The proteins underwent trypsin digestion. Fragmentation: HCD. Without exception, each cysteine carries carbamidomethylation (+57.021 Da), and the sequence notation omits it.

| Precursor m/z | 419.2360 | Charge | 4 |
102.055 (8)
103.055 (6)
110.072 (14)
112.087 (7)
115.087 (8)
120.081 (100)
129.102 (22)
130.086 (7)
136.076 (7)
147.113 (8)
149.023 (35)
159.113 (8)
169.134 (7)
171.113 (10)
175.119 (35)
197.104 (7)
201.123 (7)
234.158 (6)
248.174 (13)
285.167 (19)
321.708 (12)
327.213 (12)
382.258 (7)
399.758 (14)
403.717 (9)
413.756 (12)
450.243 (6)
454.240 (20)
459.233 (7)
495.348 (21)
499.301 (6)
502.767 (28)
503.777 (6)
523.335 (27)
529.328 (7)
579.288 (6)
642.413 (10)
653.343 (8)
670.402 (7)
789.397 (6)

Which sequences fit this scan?
LGRPVFPTAEQFRR
Conf.: high

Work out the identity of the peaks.
102.055 [immonium E], 112.087 [immonium R-NH3], 120.081 [immonium F], 171.113 [b2], 175.119 [y1], 327.213 [b3], 403.717 [y6++], 454.240 [y7++], 502.767 [y8++], 523.335 [b5], 642.413 [a6], 670.402 [b6], 789.397 [y6-NH3]

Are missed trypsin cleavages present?
After R13; 1 in total.

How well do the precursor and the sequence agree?
From the calculated m/z, 419.2363, an error of -0.8 ppm follows.